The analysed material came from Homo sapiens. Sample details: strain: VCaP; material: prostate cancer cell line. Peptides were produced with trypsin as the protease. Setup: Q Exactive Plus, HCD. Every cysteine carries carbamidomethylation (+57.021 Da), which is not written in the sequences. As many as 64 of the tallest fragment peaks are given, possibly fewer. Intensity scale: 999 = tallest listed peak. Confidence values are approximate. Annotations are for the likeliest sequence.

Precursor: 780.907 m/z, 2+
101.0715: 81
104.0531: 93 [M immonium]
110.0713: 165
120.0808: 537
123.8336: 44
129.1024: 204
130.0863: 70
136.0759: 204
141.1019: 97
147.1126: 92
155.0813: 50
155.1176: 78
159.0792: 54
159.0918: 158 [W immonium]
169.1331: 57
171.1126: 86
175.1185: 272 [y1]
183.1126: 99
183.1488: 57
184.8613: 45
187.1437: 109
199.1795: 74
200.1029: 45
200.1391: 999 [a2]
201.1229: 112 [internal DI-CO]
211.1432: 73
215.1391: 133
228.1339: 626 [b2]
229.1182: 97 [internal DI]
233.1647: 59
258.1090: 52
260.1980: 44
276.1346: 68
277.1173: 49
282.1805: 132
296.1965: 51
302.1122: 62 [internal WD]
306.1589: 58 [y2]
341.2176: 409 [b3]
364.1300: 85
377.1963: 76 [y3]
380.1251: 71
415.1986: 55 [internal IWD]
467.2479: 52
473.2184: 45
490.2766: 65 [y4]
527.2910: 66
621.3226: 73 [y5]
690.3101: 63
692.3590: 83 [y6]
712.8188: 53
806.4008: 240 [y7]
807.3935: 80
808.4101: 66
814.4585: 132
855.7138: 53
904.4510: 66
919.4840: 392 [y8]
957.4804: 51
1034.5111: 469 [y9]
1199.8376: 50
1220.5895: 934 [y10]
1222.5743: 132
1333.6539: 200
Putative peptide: NLIWDINAMLAMR (0.99)
Modifications: none; Calculated monoisotopic mass: 1559.7952 Da; Backbone bonds with an ion: 11 of 12; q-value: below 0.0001; Source protein: Mediator of RNA polymerase II transcription subunit 30 (MED30, Q96HR3)